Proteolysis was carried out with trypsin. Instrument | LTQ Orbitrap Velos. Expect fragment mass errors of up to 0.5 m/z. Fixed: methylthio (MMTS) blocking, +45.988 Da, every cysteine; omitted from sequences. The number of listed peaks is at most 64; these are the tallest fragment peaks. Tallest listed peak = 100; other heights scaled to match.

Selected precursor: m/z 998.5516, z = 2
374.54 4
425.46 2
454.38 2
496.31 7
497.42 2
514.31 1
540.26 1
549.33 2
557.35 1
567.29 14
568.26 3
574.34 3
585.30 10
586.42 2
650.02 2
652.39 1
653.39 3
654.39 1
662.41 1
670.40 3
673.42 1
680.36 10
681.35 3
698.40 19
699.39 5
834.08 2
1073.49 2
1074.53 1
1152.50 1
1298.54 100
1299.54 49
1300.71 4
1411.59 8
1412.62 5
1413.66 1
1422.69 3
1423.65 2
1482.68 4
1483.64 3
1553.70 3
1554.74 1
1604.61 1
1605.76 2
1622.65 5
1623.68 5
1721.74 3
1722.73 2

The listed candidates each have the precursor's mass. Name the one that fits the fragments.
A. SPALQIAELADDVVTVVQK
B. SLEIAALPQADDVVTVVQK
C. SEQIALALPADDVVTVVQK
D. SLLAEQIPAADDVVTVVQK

(B)
The b and y ion matches total 9 for A, 16 for B, 7 for C and 9 for D.

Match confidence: almost certain, 99%
What each peak is:
1298.54: y_12
1299.54: y_12 isotope
698.40: b_7
567.29: b_6-H2O
680.36: b_7-H2O
585.30: b_6
1411.59: y_13
496.31: b_5-H2O
1622.65: b_16
1623.68: b_16 isotope
1412.62: y_13 isotope
699.39: b_7 isotope
1482.68: y_14
574.34: y_5
1483.64: y_14 isotope
1422.69: b_14
568.26: b_6-H2O isotope
670.40: a_7
1721.74: b_17
1553.70: y_15
681.35: b_7-H2O isotope
650.02: y_12++
497.42: b_5-H2O isotope
586.42: b_6 isotope
1423.65: b_14 isotope
1722.73: b_17 isotope
1554.74: y_15 isotope